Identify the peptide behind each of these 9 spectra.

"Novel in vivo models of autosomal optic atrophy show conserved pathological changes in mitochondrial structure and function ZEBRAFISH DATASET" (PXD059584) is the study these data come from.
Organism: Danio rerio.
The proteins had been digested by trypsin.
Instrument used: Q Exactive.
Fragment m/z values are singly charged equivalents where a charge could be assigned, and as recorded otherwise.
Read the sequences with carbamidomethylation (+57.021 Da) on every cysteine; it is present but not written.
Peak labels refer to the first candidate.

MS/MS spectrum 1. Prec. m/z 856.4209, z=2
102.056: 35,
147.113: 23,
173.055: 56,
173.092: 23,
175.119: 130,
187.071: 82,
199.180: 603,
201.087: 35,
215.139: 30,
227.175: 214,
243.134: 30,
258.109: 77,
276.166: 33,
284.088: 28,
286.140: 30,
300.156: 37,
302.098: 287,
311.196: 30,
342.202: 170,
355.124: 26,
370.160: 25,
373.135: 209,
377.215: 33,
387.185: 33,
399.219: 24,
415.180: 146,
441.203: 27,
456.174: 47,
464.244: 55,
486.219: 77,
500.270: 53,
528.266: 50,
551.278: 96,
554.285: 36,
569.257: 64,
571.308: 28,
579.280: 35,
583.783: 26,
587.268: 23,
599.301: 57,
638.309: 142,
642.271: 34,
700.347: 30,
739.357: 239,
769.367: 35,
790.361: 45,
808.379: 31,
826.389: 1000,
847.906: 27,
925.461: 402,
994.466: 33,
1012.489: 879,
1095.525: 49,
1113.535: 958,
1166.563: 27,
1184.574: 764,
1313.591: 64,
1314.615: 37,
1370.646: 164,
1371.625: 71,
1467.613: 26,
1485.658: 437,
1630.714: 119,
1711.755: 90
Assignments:
| m/z | ion |
|---|---|
| 102.056 | Imm-E |
| 173.055 | int DG |
| 173.092 | int AT |
| 175.119 | y1 |
| 187.071 | int GE |
| 199.180 | a2 |
| 201.087 | int EA |
| 227.175 | b2 |
| 258.109 | int GEA |
| 276.166 | y2 |
| 284.088 | int DGE-18 |
| 286.140 | int LDG |
| 302.098 | int DGE |
| 342.202 | b3 |
| 373.135 | int DGEA |
| 377.215 | y3 |
| 399.219 | b4 |
| 415.180 | int LDGE |
| 464.244 | y4 |
| 500.270 | a5 |
| 528.266 | b5 |
| 551.278 | y5 |
| 571.308 | a6 |
| 583.783 | y12-18(2+) |
| 599.301 | b6 |
| 638.309 | y6 |
| 700.347 | b7 |
| 739.357 | y7 |
| 769.367 | b8-18 |
| 808.379 | y8-18 |
| 826.389 | y8 |
| 847.906 | parent-17(2+) |
| 925.461 | y9 |
| 1012.489 | y10 |
| 1095.525 | y11-18 |
| 1113.535 | y11 |
| 1166.563 | y12-18 |
| 1184.574 | y12 |
| 1370.646 | y14 |
| 1485.658 | y15 |
Match: LLDGEATSVSTSSSTTR
Confidence: 99%
Calculated monoisotopic mass: 1710.8272 Da
Intensity explained: 88%
Bonds covered: 15 of 16
Protein: Type I cytokeratin, enveloping layer,-like (cyt1l, Q1LXJ7)
Organism: Danio rerio
Precursor neutral mass: 1710.827 Da

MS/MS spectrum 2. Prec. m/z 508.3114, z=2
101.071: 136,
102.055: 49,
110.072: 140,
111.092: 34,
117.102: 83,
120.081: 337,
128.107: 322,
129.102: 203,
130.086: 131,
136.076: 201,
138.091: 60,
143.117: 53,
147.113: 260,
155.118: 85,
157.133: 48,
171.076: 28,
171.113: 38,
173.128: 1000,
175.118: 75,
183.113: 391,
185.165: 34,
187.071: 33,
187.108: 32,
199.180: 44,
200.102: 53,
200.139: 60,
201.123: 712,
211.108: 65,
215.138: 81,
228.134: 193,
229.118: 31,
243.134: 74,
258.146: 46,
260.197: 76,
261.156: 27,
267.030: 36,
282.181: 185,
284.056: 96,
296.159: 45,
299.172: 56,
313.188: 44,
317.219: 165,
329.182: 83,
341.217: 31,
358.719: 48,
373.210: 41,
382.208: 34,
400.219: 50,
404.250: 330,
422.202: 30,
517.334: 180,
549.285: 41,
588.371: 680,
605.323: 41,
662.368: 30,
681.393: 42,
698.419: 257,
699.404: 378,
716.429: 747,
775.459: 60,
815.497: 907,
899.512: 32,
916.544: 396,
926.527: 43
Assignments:
| m/z | ion |
|---|---|
| 101.071 | Imm-Q |
| 129.102 | y1-18 |
| 130.086 | y1-17 |
| 143.117 | int GL-28 |
| 147.113 | y1 |
| 171.113 | int GL |
| 173.128 | a2 |
| 183.113 | b2-18 |
| 200.102 | int QA |
| 200.139 | int VQ-28 |
| 201.123 | b2 |
| 228.134 | int VQ |
| 258.146 | int LSG |
| 260.197 | y2 |
| 282.181 | b3-18 |
| 299.172 | int VQA |
| 313.188 | int QAL |
| 317.219 | y3 |
| 329.182 | int TVQ |
| 358.719 | y7(2+) |
| 400.219 | int TVQA |
| 404.250 | y4 |
| 517.334 | y5 |
| 588.371 | y6 |
| 681.393 | b7-18 |
| 698.419 | y7-18 |
| 699.404 | b7 |
| 716.429 | y7 |
| 815.497 | y8 |
| 899.512 | y9-17 |
| 916.544 | y9 |
Match: VTVQALSGLK
Confidence: 99%
Calculated monoisotopic mass: 1014.6073 Da
Intensity explained: 77%
Bonds covered: 9 of 9
Protein: Creatine kinase S-type, mitochondrial isoform X2 (ckmt2b, A0AC58JL81)
Organism: Danio rerio
Precursor neutral mass: 1014.608 Da

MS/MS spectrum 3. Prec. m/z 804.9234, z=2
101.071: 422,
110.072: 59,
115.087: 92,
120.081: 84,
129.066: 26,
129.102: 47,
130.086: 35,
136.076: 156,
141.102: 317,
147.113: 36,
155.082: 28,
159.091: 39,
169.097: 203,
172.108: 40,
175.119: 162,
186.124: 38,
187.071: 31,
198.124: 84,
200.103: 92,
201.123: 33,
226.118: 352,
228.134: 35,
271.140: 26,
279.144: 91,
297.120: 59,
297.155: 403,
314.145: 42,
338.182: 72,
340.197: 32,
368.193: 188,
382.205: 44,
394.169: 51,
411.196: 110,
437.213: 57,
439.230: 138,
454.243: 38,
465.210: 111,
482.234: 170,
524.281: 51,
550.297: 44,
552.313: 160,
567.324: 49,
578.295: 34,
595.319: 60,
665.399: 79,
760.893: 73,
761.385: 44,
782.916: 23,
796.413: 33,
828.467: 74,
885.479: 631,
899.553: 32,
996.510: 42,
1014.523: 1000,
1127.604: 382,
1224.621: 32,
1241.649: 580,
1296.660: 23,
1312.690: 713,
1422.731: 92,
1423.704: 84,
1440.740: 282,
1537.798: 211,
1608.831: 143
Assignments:
| m/z | ion |
|---|---|
| 101.071 | Imm-Q |
| 136.076 | Imm-Y |
| 141.102 | a2 |
| 169.097 | b2 |
| 172.108 | int QA-28 |
| 175.119 | y1 |
| 187.071 | int EG |
| 198.124 | int PQ-28 |
| 200.103 | int QA |
| 226.118 | int PQ |
| 228.134 | int NI |
| 279.144 | b3-18 |
| 297.155 | b3 |
| 314.145 | int QAN |
| 338.182 | y2 |
| 340.197 | a4 |
| 368.193 | b4 |
| 411.196 | int PQAN |
| 439.230 | y3 |
| 454.243 | a5 |
| 465.210 | b5-17 |
| 482.234 | b5 |
| 524.281 | int PQANI |
| 552.313 | y4 |
| 567.324 | a6 |
| 578.295 | b6-17 |
| 595.319 | b6 |
| 665.399 | y5 |
| 760.893 | y13-17(2+) |
| 796.413 | parent-17(2+) |
| 828.467 | y6 |
| 885.479 | y7 |
| 996.510 | y8-18 |
| 1014.523 | y8 |
| 1127.604 | y9 |
| 1224.621 | y10-17 |
| 1241.649 | y10 |
| 1312.690 | y11 |
| 1422.731 | y12-18 |
| 1423.704 | y12-17 |
| 1440.740 | y12 |
| 1537.798 | y13 |
| 1608.831 | parent |
Match: APQANIEGYILTYR
Confidence: 99%
Calculated monoisotopic mass: 1607.8308 Da
Intensity explained: 90%
Bonds covered: 13 of 13
Protein: Tenascin N (tnn, F1QSR3)
Organism: Danio rerio
Precursor neutral mass: 1607.832 Da

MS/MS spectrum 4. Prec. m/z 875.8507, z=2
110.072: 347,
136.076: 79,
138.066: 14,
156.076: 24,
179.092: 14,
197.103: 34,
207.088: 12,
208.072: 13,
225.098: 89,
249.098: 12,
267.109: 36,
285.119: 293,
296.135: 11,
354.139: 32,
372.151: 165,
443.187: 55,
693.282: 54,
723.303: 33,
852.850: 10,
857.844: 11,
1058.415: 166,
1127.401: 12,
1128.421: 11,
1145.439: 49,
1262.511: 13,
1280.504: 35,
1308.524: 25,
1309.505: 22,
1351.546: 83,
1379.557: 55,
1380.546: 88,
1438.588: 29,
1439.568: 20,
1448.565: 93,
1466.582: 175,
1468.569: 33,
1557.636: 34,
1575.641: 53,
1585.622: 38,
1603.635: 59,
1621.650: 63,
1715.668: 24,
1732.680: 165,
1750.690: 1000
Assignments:
| m/z | ion |
|---|---|
| 110.072 | Imm-H |
| 136.076 | Imm-Y |
| 197.103 | int SH-28 |
| 207.088 | int SH-18 |
| 225.098 | int SH |
| 267.109 | y2-18 |
| 285.119 | y2 |
| 296.135 | int ASH |
| 354.139 | y3-18 |
| 372.151 | y3 |
| 443.187 | y4 |
| 693.282 | y6 |
| 723.303 | b7 |
| 1058.415 | b10 |
| 1128.421 | b11-17 |
| 1145.439 | b11 |
| 1308.524 | b12 |
| 1351.546 | a13 |
| 1379.557 | b13 |
| 1438.588 | a14 |
| 1448.565 | b14-18 |
| 1466.582 | b14 |
| 1575.641 | a15 |
| 1585.622 | b15-18 |
| 1603.635 | b15 |
| 1750.690 | parent |
Match: SGGSYRDGYDSYASHE
Confidence: 90%
Calculated monoisotopic mass: 1749.6867 Da
Intensity explained: 84%
Bonds covered: 7 of 15
Protein: Cold inducible RNA binding protein b isoform X1 (cirbpb, A0AC58IF24)
Organism: Danio rerio
Precursor neutral mass: 1749.687 Da

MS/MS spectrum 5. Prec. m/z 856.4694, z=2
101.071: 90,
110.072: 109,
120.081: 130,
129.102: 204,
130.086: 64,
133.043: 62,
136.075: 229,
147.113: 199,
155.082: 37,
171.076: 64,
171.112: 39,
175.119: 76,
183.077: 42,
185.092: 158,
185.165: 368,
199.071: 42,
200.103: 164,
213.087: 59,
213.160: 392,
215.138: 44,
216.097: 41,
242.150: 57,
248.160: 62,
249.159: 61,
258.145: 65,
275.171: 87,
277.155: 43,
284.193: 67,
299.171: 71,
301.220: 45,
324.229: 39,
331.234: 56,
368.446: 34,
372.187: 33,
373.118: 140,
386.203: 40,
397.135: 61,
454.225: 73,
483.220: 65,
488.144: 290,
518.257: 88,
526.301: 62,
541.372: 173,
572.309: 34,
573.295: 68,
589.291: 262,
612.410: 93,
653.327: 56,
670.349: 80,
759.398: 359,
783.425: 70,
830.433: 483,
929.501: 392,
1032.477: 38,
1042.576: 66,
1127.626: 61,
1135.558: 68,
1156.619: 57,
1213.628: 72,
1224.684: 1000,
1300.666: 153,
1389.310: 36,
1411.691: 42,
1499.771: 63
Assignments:
| m/z | ion |
|---|---|
| 101.071 | Imm-Q |
| 129.102 | y1-18 |
| 130.086 | y1-17 |
| 147.113 | y1 |
| 171.112 | int VA |
| 185.165 | a2 |
| 200.103 | int AQ |
| 213.160 | b2 |
| 216.097 | int QS |
| 242.150 | int AGI |
| 258.145 | y2-17 |
| 275.171 | y2 |
| 284.193 | b3 |
| 299.171 | int VAQ |
| 372.187 | int SGNI |
| 386.203 | y3-18 |
| 518.257 | y4 |
| 589.291 | y5 |
| 653.327 | b7-17 |
| 670.349 | b7 |
| 759.398 | y7 |
| 783.425 | b8 |
| 830.433 | y8 |
| 929.501 | y9 |
| 1042.576 | y10 |
| 1156.619 | y11 |
| 1300.666 | y13 |
| 1411.691 | y14-17 |
| 1499.771 | y15 |
Match: IVAQSGNIVAGIANEQK
Confidence: 99%
Calculated monoisotopic mass: 1710.9264 Da
Intensity explained: 53%
Bonds covered: 12 of 16
Protein: GMP synthase [glutamine-hydrolyzing] (gmps, B8JLW8)
Organism: Danio rerio
Precursor neutral mass: 1710.924 Da

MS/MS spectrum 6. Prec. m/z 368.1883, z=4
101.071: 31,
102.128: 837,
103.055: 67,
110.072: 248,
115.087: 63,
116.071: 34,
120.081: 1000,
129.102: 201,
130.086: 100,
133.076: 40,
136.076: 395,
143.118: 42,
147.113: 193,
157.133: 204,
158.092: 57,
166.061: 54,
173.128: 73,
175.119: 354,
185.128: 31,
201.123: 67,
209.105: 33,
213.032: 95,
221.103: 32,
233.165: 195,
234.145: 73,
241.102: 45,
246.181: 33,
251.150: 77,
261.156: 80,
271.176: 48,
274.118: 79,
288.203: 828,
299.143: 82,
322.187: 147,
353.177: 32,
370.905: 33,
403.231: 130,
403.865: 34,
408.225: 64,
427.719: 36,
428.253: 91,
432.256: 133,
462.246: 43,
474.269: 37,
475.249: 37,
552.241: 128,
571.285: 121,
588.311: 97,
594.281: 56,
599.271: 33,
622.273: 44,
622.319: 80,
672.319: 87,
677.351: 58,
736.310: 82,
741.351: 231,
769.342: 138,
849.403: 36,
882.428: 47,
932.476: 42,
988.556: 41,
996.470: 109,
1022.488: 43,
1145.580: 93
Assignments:
| m/z | ion |
|---|---|
| 110.072 | Imm-H |
| 120.081 | Imm-F |
| 158.092 | y1-17 |
| 175.119 | y1 |
| 233.165 | a2 |
| 251.150 | int IH |
| 261.156 | b2 |
| 271.176 | y2-17 |
| 288.203 | y2 |
| 403.231 | y3 |
| 403.865 | y10(3+) |
| 474.269 | y4 |
| 571.285 | y5-17 |
| 588.311 | y5 |
| 741.351 | a6 |
| 769.342 | b6 |
| 882.428 | b7 |
| 932.476 | b8-64 |
| 996.470 | b8 |
| 1145.580 | y10-64 |
Match: FIHM[Oxidation]SHLNADIR
Confidence: 99%
Calculated monoisotopic mass: 1468.7245 Da
Intensity explained: 49%
Bonds covered: 7 of 11
Protein: NADH dehydrogenase [ubiquinone] 1 alpha subcomplex subunit 9, mitochondrial (ndufa9a, A8E515)
Organism: Danio rerio
Precursor neutral mass: 1468.724 Da

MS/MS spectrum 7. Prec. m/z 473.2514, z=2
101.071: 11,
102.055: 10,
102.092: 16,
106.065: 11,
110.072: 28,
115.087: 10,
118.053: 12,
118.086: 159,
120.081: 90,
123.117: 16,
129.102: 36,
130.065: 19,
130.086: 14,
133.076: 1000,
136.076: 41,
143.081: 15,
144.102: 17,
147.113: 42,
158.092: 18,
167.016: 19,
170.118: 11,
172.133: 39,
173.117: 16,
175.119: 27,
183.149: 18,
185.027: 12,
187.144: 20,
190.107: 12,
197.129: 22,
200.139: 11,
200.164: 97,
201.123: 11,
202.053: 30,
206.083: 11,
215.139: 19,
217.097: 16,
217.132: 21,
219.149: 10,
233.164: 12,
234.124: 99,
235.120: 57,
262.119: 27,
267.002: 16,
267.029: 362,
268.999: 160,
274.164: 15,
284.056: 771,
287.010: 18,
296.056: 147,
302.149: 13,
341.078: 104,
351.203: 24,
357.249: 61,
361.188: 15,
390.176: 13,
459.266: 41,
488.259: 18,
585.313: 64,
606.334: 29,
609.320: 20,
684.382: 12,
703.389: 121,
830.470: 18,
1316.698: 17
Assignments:
| m/z | ion |
|---|---|
| 110.072 | Imm-H |
| 120.081 | Imm-F |
| 129.102 | y1-18 |
| 130.086 | y1-17 |
| 147.113 | y1 |
| 234.124 | a2 |
| 262.119 | b2 |
| 351.203 | y3 |
| 361.188 | b3 |
| 488.259 | y4 |
| 585.313 | y5 |
| 684.382 | y6 |
Match: NFVPHFGK
Confidence: 90%
Calculated monoisotopic mass: 944.4868 Da
Intensity explained: 11%
Bonds covered: 5 of 7
Protein: AMP deaminase (ampd1, Q6P3G5)
Organism: Danio rerio
Precursor neutral mass: 944.488 Da

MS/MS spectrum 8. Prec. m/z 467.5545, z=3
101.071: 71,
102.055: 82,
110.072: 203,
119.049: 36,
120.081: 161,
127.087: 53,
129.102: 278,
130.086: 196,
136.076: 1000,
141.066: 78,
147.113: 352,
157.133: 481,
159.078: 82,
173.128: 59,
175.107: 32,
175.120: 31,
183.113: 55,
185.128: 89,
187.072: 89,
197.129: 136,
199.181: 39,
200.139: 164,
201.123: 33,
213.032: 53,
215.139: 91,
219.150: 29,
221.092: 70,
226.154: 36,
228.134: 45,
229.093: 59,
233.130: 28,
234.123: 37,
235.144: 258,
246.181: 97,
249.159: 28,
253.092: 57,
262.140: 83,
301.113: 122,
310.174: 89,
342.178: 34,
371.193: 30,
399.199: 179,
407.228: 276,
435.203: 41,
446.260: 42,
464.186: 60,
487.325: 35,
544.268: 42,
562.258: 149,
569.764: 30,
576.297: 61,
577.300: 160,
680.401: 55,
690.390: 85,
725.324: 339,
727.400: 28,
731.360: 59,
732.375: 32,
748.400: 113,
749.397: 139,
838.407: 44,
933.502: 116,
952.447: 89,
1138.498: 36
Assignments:
| m/z | ion |
|---|---|
| 102.055 | Imm-E |
| 110.072 | Imm-H |
| 129.102 | y1-18 |
| 130.086 | y1-17 |
| 136.076 | Imm-Y |
| 147.113 | y1 |
| 159.078 | int GE-28 |
| 187.072 | int GE |
| 200.139 | int NI-28 |
| 221.092 | int YG |
| 228.134 | int NI |
| 235.144 | a2 |
| 253.092 | int HD |
| 262.140 | y2 |
| 301.113 | int GEN |
| 399.199 | y3 |
| 562.258 | y4 |
| 569.764 | y9(2+) |
| 725.324 | y5 |
| 838.407 | y6 |
| 952.447 | y7 |
Match: VYGENIYYHDK
Confidence: 99%
Calculated monoisotopic mass: 1399.6408 Da
Intensity explained: 54%
Bonds covered: 8 of 10
Protein: Sodium/potassium-transporting ATPase subunit beta (atp1b1b, Q9DEY4)
Organism: Danio rerio
Precursor neutral mass: 1399.642 Da

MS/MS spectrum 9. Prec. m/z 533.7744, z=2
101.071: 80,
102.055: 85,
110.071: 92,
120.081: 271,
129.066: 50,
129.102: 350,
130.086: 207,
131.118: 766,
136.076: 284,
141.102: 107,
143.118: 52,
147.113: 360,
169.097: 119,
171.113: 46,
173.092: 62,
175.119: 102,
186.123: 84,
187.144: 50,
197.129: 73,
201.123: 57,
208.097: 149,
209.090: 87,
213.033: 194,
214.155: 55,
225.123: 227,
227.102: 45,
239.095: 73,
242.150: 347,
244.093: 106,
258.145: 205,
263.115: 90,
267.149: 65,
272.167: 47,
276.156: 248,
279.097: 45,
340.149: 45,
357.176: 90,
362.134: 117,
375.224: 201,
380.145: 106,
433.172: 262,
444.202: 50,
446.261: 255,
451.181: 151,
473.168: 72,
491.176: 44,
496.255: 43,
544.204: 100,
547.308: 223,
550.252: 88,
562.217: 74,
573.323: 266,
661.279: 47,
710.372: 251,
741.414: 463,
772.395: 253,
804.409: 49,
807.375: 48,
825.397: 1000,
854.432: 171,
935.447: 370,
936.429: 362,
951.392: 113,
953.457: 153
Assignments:
| m/z | ion |
|---|---|
| 101.071 | Imm-Q |
| 102.055 | Imm-E |
| 129.102 | y1-18 |
| 130.086 | y1-17 |
| 136.076 | Imm-Y |
| 143.118 | int AV-28 |
| 147.113 | y1 |
| 171.113 | int AV |
| 173.092 | int TA |
| 214.155 | a2 |
| 225.123 | b2-17 |
| 242.150 | b2 |
| 244.093 | int QD |
| 258.145 | y2-18 |
| 276.156 | y2 |
| 279.097 | int DY |
| 340.149 | b3-17 |
| 357.176 | b3 |
| 362.134 | int DYT-18 |
| 375.224 | y3 |
| 380.145 | int DYT |
| 446.261 | y4 |
| 451.181 | int DYTA |
| 547.308 | y5 |
| 710.372 | y6 |
| 825.397 | y7 |
| 935.447 | y8-18 |
| 936.429 | y8-17 |
| 953.457 | y8 |
Match: LQDYTAVEK
Confidence: 99%
Calculated monoisotopic mass: 1065.5342 Da
Intensity explained: 57%
Bonds covered: 8 of 8
Precursor neutral mass: 1065.534 Da